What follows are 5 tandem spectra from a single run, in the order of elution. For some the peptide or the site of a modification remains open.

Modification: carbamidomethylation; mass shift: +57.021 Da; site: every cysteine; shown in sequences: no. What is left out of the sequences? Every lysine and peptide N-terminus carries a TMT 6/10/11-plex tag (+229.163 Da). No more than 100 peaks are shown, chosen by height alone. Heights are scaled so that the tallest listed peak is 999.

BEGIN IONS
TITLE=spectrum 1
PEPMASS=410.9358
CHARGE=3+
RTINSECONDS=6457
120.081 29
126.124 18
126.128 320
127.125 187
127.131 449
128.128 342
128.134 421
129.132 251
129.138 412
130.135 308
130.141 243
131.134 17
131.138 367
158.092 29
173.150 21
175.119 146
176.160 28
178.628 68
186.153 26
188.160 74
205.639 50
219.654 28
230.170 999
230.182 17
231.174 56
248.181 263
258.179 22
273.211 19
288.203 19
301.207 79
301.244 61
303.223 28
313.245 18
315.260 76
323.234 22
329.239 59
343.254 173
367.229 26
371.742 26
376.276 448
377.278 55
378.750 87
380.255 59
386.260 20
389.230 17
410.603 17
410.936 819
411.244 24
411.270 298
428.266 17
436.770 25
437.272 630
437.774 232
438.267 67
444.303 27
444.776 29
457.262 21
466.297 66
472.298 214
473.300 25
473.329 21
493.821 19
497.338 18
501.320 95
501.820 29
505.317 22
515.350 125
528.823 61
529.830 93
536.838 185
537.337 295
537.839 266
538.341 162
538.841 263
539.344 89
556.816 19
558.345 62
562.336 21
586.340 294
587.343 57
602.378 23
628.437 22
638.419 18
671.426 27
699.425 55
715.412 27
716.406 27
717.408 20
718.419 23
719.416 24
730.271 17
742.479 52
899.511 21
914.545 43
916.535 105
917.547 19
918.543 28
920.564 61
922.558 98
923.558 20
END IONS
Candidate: LSTALARLR picked at isotope +1 (confidence 50%) / ITGTPRK (confidence 20%)
More than one sequence is compatible with the scan.
What each peak is (top candidate): 126.124 -> reporter, 126.128 -> reporter, 127.125 -> reporter, 127.131 -> reporter, 128.128 -> reporter, 128.134 -> reporter, 129.132 -> reporter, 129.138 -> reporter, 130.135 -> reporter, 130.141 -> reporter, 131.134 -> reporter, 131.138 -> reporter, 158.092 -> y1-NH3, 175.119 -> y1, 258.179 -> y4 2+, 288.203 -> y2, 315.260 -> a1, 343.254 -> b1, 410.603 -> parent 3+, 410.936 -> parent 3+ M+1, 411.270 -> parent 3+ M+2, 444.303 -> y3, 497.338 -> y4-H2O, 515.350 -> y4, 602.378 -> b4, 628.437 -> y5

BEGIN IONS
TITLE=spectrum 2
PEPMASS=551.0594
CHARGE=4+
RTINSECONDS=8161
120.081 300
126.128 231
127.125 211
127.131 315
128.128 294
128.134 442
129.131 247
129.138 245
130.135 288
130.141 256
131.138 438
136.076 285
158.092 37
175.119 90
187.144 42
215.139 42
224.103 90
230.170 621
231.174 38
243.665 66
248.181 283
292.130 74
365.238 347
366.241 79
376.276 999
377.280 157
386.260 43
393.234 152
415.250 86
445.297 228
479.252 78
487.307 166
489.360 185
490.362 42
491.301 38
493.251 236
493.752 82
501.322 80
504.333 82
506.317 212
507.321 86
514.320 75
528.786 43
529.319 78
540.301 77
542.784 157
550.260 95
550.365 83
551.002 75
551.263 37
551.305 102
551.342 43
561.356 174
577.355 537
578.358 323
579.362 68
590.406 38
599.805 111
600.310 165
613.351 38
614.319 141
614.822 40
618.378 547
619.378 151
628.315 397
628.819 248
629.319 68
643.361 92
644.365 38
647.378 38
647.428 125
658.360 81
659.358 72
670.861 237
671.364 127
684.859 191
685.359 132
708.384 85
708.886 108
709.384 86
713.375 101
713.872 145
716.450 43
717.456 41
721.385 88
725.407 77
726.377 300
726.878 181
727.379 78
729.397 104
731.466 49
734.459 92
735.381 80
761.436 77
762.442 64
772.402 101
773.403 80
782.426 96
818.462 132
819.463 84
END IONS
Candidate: DRSSFYVNGLTLGGQK picked at isotope +1 (confidence 99%)
Chemical formula: C92[13C]8H160N24[15N]2O29 | Order not shown by the fragments: D1-Y6
What each peak is: 120.081 -> immonium F, 126.128 -> reporter, 127.125 -> reporter, 127.131 -> reporter, 128.128 -> reporter, 128.134 -> reporter, 129.131 -> reporter, 129.138 -> reporter, 130.135 -> reporter, 130.141 -> reporter, 131.138 -> reporter, 136.076 -> immonium Y, 230.170 -> cleaved tag, 231.174 -> cleaved tag M+1, 376.276 -> y1, 377.280 -> y1 M+1, 487.307 -> y2-NH3, 493.251 -> b6 2+, 493.752 -> b6 2+ M+1, 504.333 -> y2, 542.784 -> b7 2+, 561.356 -> y3, 599.805 -> b8 2+, 600.310 -> b8 2+ M+1, 618.378 -> y4, 619.378 -> y4 M+1, 628.315 -> b9 2+, 628.819 -> b9 2+ M+1, 629.319 -> b9 2+ M+2, 684.859 -> b10 2+, 685.359 -> b10 2+ M+1, 726.377 -> b11-H2O 2+, 726.878 -> b11-H2O 2+ M+1, 727.379 -> b11-H2O 2+ M+2, 731.466 -> y5, 735.381 -> b11 2+

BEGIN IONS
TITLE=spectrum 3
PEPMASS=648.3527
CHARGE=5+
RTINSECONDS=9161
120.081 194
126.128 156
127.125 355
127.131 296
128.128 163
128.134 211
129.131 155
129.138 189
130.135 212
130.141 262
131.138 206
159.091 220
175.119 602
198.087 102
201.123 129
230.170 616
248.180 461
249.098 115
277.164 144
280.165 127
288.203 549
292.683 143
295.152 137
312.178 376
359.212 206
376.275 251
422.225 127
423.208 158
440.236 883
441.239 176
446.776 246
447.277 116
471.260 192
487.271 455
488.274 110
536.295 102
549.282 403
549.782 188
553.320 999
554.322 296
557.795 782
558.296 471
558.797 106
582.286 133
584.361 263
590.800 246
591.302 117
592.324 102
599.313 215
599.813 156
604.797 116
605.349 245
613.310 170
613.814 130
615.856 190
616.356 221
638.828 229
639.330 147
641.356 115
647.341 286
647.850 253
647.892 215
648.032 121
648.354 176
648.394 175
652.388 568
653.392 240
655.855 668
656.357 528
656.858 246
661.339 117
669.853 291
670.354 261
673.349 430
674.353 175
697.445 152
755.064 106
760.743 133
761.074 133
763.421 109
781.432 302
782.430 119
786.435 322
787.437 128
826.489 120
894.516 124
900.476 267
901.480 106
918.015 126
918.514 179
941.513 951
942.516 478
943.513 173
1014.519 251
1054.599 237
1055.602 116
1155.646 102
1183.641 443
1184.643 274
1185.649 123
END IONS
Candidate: EQWLNNM[+15.9949]QIPEKLEDLEVIQHR picked at isotope +1 (confidence 90%)
Chemical formula: C137[13C]8H232N36[15N]2O43S | Order not shown by the fragments: M7-I9, P10-D15
What each peak is: 126.128 -> reporter, 127.125 -> reporter, 127.131 -> reporter, 128.128 -> reporter, 128.134 -> reporter, 129.131 -> reporter, 129.138 -> reporter, 130.135 -> reporter, 130.141 -> reporter, 131.138 -> reporter, 159.091 -> immonium W, 175.119 -> y1, 230.170 -> cleaved tag, 277.164 -> y4 2+, 295.152 -> y2-NH3, 312.178 -> y2, 359.212 -> b1, 422.225 -> y3-H2O, 423.208 -> y3-NH3, 440.236 -> y3, 441.239 -> y3 M+1, 487.271 -> b2, 488.274 -> b2 M+1, 536.295 -> y4-NH3, 553.320 -> y4, 554.322 -> y4 M+1, 584.361 -> internal PEK, 652.388 -> y5, 653.392 -> y5 M+1, 673.349 -> b3, 674.353 -> b3 M+1, 697.445 -> internal IPEK, 763.421 -> y6-H2O, 781.432 -> y6, 782.430 -> y6 M+1, 786.435 -> b4, 787.437 -> b4 M+1, 826.489 -> internal PEKLE, 894.516 -> y7, 900.476 -> b5, 901.480 -> b5 M+1, 918.015 -> y13 2+, 918.514 -> y13 2+ M+1, 941.513 -> internal PEKLED, 942.516 -> internal PEKLED M+1, 943.513 -> internal PEKLED M+2, 1014.519 -> b6

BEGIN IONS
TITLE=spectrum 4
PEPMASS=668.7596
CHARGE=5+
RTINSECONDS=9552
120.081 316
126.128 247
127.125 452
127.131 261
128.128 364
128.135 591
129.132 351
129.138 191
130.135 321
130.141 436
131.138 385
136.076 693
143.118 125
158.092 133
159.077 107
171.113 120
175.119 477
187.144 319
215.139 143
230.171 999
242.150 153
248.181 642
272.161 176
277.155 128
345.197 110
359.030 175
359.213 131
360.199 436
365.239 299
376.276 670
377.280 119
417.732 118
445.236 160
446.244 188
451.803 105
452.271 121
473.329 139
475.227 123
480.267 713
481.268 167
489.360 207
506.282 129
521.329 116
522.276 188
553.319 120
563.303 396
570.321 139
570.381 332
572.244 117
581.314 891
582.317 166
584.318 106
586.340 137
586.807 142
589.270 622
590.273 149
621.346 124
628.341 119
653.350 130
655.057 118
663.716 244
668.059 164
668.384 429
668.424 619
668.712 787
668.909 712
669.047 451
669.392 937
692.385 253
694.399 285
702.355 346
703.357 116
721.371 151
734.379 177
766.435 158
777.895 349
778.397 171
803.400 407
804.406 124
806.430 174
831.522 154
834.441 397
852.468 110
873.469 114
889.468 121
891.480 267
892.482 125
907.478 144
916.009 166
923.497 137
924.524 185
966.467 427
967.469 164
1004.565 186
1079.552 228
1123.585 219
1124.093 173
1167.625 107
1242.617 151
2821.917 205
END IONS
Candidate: SYTITGLQPGTDYKIYLYTLNDNAR picked at isotope +1 (confidence 99%)
Chemical formula: C146[13C]8H238N34[15N]2O46 | Order not shown by the fragments: S1-Y2, T5-G6, L7-Q8, P9-I15, N23-A24
What each peak is: 126.128 -> reporter, 127.125 -> reporter, 127.131 -> reporter, 128.128 -> reporter, 128.135 -> reporter, 129.132 -> reporter, 129.138 -> reporter, 130.135 -> reporter, 130.141 -> reporter, 131.138 -> reporter, 136.076 -> immonium Y, 158.092 -> y1-NH3, 175.119 -> y1, 230.171 -> cleaved tag, 272.161 -> internal ITG, 360.199 -> y3, 452.271 -> a2, 475.227 -> y4, 480.267 -> b2, 481.268 -> b2 M+1, 553.319 -> a3, 563.303 -> b3-H2O, 572.244 -> y5-NH3, 581.314 -> b3, 582.317 -> b3 M+1, 589.270 -> y5, 590.273 -> y5 M+1, 694.399 -> b4, 702.355 -> y6, 703.357 -> y6 M+1, 803.400 -> y7, 804.406 -> y7 M+1, 852.468 -> b6, 891.480 -> internal PGTDYK, 892.482 -> internal PGTDYK M+1, 966.467 -> y8, 967.469 -> y8 M+1, 1079.552 -> y9, 1123.585 -> y17 2+, 1124.093 -> y17 2+ M+1, 1242.617 -> y10

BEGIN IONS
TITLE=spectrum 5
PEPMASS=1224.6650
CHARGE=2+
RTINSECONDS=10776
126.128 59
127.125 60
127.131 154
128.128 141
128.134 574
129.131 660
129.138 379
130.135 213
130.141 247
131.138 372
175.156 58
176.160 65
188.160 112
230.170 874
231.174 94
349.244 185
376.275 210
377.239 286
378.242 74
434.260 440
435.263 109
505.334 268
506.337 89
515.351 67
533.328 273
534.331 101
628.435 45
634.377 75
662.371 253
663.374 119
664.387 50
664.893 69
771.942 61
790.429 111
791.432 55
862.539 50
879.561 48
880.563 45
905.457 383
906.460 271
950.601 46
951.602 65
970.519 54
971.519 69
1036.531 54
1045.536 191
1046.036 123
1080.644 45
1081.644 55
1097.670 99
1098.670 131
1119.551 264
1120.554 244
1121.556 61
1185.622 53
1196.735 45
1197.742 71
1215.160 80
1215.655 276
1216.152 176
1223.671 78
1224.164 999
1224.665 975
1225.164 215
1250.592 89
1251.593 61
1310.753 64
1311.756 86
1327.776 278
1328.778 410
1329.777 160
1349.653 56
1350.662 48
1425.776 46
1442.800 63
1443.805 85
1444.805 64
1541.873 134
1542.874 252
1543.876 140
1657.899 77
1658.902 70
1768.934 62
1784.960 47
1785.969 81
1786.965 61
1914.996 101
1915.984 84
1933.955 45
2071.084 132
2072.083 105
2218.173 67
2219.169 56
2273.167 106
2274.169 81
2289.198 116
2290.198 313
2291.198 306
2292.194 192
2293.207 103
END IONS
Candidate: FGVEQDVDMVFASFIRK picked at isotope +2 (confidence 99%)
Chemical formula: C107[13C]8H178N24[15N]2O30S | Order not shown by the fragments: S13-R16
What each peak is: 126.128 -> reporter, 127.125 -> reporter, 127.131 -> reporter, 128.128 -> reporter, 128.134 -> reporter, 129.131 -> reporter, 129.138 -> reporter, 130.135 -> reporter, 130.141 -> reporter, 131.138 -> reporter, 230.170 -> cleaved tag, 231.174 -> cleaved tag M+1, 349.244 -> a1, 376.275 -> y1, 377.239 -> b1, 378.242 -> b1 M+1, 434.260 -> b2, 435.263 -> b2 M+1, 505.334 -> a3, 506.337 -> a3 M+1, 515.351 -> y2-NH3, 533.328 -> b3, 534.331 -> b3 M+1, 628.435 -> y3-NH3, 634.377 -> a4, 662.371 -> b4, 663.374 -> b4 M+1, 664.387 -> y9 2+, 664.893 -> y9 2+ M+1, 790.429 -> b5, 791.432 -> b5 M+1, 862.539 -> y5-NH3, 879.561 -> y5, 880.563 -> y5 M+1, 905.457 -> b6, 906.460 -> b6 M+1, 950.601 -> y6, 951.602 -> y6 M+1, 1080.644 -> y7-NH3, 1081.644 -> y7-NH3 M+1, 1097.670 -> y7, 1098.670 -> y7 M+1, 1119.551 -> b8, 1120.554 -> b8 M+1, 1121.556 -> b8 M+2, 1196.735 -> y8, 1197.742 -> y8 M+1, 1215.160 -> parent-NH3 2+, 1215.655 -> parent-NH3 2+ M+1, 1216.152 -> parent-NH3 2+ M+2, 1223.671 -> parent 2+, 1224.164 -> parent 2+ M+1, 1224.665 -> parent 2+ M+2, 1225.164 -> parent 2+ M+3, 1250.592 -> b9, 1251.593 -> b9 M+1, 1310.753 -> y9-NH3, 1311.756 -> y9-NH3 M+1, 1327.776 -> y9, 1328.778 -> y9 M+1, 1329.777 -> y9 M+2, 1349.653 -> b10, 1350.662 -> b10 M+1, 1425.776 -> y10-NH3, 1442.800 -> y10, 1443.805 -> y10 M+1, 1444.805 -> y10 M+2, 1541.873 -> y11, 1542.874 -> y11 M+1, 1543.876 -> y11 M+2, 1784.960 -> y13, 1785.969 -> y13 M+1, 1786.965 -> y13 M+2

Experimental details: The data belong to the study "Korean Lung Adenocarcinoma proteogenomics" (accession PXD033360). This sample is of Homo sapiens origin. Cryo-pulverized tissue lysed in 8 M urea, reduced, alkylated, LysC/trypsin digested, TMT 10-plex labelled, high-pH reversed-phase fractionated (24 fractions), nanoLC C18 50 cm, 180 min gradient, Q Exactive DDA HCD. Protease used: trypsin. Instrument used: Q Exactive. Fragmentation used: HCD.